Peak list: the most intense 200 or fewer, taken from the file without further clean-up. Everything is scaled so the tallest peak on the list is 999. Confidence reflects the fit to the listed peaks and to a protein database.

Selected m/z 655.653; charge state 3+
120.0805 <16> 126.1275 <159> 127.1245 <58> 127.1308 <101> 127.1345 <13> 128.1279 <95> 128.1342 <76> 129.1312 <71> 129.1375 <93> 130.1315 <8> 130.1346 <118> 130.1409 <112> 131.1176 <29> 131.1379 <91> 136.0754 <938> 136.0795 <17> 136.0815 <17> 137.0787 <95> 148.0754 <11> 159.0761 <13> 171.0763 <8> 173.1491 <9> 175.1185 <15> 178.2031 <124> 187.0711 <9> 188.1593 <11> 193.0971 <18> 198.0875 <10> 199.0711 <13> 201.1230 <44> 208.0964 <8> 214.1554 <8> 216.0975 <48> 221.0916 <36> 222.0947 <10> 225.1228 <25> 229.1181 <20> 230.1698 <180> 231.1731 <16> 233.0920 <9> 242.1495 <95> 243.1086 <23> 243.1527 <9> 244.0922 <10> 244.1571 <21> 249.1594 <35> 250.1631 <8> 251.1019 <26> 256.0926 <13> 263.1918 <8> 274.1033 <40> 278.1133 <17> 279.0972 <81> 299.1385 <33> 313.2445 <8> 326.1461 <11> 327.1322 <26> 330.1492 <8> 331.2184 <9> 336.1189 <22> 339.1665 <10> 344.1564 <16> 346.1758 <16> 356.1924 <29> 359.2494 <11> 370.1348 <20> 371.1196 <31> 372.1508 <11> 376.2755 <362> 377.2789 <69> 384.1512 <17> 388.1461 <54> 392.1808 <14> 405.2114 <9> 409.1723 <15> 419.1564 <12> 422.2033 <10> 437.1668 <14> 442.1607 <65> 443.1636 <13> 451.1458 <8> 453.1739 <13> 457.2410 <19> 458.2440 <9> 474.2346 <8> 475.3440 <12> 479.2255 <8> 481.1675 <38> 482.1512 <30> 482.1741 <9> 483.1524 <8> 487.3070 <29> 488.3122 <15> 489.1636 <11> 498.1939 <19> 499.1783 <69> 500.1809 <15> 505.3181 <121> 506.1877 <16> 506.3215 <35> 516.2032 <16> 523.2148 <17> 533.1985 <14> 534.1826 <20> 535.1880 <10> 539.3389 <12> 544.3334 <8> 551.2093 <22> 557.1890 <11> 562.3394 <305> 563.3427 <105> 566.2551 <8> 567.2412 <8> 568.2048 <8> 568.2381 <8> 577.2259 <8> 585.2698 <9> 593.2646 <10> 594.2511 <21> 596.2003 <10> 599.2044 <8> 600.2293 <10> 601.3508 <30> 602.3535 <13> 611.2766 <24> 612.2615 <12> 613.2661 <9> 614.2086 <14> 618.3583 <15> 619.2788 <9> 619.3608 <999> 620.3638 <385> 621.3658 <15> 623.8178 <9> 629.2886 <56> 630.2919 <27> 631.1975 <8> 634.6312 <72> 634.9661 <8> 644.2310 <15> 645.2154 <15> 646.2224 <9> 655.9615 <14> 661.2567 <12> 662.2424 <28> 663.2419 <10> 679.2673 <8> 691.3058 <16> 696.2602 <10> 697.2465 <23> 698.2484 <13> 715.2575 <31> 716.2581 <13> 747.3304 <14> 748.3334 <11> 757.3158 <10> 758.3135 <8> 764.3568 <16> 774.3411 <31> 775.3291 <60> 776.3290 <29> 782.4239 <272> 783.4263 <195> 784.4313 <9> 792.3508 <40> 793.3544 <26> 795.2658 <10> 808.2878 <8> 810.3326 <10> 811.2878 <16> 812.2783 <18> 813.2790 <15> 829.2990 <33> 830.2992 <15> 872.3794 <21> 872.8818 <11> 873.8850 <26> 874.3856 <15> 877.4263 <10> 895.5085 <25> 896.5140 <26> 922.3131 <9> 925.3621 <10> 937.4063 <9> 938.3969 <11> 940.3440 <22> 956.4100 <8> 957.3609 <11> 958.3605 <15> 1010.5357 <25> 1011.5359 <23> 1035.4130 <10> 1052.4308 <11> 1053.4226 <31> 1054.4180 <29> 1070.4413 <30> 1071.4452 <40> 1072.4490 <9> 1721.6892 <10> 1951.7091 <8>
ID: IQNTGDYYDLYGGEK[TMT6plex]
Certainty: very strong, 99%
Formula: C85[13C]4H130N19[15N]O30; Backbone bonds with an ion: 12 of 14; Protein match: Tyrosine-protein phosphatase non-receptor type 11 (Ptpn11, P35235); Position in protein: 56-70; Organism: Mus musculus; Measured neutral mass: 1963.937 Da
Peak annotations: 126.1275 reporter, 127.1245 reporter, 127.1308 reporter, 127.1345 reporter, 128.1279 reporter, 128.1342 reporter, 129.1312 reporter, 129.1375 reporter, 130.1315 reporter, 130.1346 reporter, 130.1409 reporter, 131.1379 reporter, 136.0754 immonium Y, 137.0787 immonium Y iso1, 159.0761 internal TG, 187.0711 internal GE, 193.0971 internal YG-CO, 198.0875 internal NT-H2O, 201.1230 internal DL-CO, 214.1554 a2, 216.0975 internal NT, 221.0916 internal YG, 222.0947 internal YG iso1, 225.1228 b2-NH3, 229.1181 internal DL, 230.1698 intact tag, 231.1731 intact tag iso1, 242.1495 b2, 243.1086 internal QN, 243.1527 b2 iso1, 244.0922 internal GGE, 244.1571 y2-H2O++, 251.1019 internal DY-CO, 256.0926 internal TGD-H2O, 274.1033 internal TGD, 278.1133 internal YGG, 279.0972 internal DY, 299.1385 internal YY-CO, 326.1461 internal QNT-H2O, 327.1322 internal YY, 336.1189 internal GDY, 339.1665 b3-NH3, 344.1564 internal QNT, 356.1924 b3, 359.2494 y1-NH3, 376.2755 y1, 377.2789 y1 iso1, 388.1461 internal NTGD, 392.1808 internal YDL, 437.1668 internal TGDY, 442.1607 internal DYY, 443.1636 internal DYY iso1, 457.2410 b4, 458.2440 b4 iso1, 487.3070 y2-H2O, 488.3122 y2-H2O iso1, 499.1783 internal GDYY, 500.1809 internal GDYY iso1, 505.3181 y2, 506.3215 y2 iso1, 544.3334 y3-H2O, 557.1890 internal DYYD, 562.3394 y3, 563.3427 y3 iso1, 601.3508 y4-H2O, 602.3535 y4-H2O iso1, 611.2766 b6-H2O, 612.2615 b6-NH3, 613.2661 b6-NH3 iso1, 619.3608 y4, 620.3638 y4 iso1, 621.3658 y4 iso2, 629.2886 b6, 630.2919 b6 iso1, 764.3568 a7, 774.3411 b7-H2O, 775.3291 b7-NH3, 776.3290 b7-NH3 iso1, 782.4239 y5, 783.4263 y5 iso1, 784.4313 y5 iso2, 792.3508 b7, 793.3544 b7 iso1, 895.5085 y6, 896.5140 y6 iso1, 937.4063 b8-H2O, 938.3969 b8-NH3, 1010.5357 y7, 1011.5359 y7 iso1, 1052.4308 b9-H2O, 1053.4226 b9-NH3, 1054.4180 b9-NH3 iso1, 1070.4413 b9

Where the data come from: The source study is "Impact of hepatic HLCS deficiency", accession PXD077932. Sample from Mus musculus. The sample: run type: fraction series; material: liver; genotype: Hlcs floxed; time: 24 h fasted; tmt mix: eGFP-injected control and iCre-injected Hlcs liver knockout; fraction: 23. For digestion, trypsin was used. The fragmentation method was HCD, and the measurements were made on Orbitrap Fusion Lumos.